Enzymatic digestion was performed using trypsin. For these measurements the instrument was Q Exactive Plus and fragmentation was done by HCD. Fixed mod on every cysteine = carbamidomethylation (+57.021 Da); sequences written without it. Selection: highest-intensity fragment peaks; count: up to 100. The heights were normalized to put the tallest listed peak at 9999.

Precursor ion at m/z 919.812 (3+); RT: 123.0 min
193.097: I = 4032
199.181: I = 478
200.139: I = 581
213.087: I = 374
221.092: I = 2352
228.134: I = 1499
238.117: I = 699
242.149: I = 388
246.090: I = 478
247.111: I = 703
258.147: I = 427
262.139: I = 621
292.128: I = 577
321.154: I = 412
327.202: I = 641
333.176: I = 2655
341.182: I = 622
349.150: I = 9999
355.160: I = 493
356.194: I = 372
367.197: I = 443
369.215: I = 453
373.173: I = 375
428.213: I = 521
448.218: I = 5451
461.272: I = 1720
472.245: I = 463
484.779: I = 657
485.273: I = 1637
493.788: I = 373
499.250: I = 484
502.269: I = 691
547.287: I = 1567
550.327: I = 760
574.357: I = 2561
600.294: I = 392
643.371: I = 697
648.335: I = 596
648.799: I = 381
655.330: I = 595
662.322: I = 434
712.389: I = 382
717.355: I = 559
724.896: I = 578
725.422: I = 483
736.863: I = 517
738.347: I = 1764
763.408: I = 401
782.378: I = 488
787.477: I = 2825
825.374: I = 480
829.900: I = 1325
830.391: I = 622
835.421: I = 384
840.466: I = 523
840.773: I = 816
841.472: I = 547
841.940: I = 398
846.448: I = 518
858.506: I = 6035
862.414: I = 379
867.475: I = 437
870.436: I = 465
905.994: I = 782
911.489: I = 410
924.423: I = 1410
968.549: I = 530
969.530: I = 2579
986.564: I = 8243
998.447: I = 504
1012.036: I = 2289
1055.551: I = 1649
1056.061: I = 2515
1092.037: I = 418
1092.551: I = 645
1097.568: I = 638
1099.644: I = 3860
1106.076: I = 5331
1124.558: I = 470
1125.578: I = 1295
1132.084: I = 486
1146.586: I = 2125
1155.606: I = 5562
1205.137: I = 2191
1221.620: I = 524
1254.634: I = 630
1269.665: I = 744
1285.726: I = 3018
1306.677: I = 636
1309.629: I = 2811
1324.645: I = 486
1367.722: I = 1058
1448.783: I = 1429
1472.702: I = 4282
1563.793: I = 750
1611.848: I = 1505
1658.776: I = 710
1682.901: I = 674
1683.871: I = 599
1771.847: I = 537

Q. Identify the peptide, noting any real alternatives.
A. GYQVVTSPDKAYYWIQANVLKADK (confidence 0.99)

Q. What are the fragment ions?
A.
a2	193.097
KA internal	200.139
PD internal	213.087
b2	221.092
QV internal	228.134
IQ internal	242.149
y2	262.139
YQ internal	292.128
a3	321.154
QVV internal	327.202
y3	333.176
PDK internal	341.182
b3	349.150
SPDK internal	428.213
b4	448.218
y4	461.272
y9-H2O++	484.779
y9-NH3++	485.273
y9++	493.788
b5	547.287
y10++	550.327
y5	574.357
y11++	643.371
b6	648.335
b12++	655.330
b7-H2O	717.355
y12++	724.896
b13++	736.863
PDKAYY internal	738.347
y7	787.477
b14++	829.900
y8-NH3	841.472
y14++	841.940
y22+++	846.448
y8	858.506
y15++	905.994
y9-H2O	968.549
y9-NH3	969.530
y9	986.564
y17++	1012.036
y18++	1055.551
y18++ isotope	1056.061
b19++	1092.551
y19-NH3++	1097.568
y10	1099.644
y19++	1106.076
b11	1146.586
y20++	1155.606
y21++	1205.137
y11	1285.726
b12	1309.629
y12	1448.783
b13	1472.702
y13	1611.848
b14	1658.776
y14	1682.901
b15	1771.847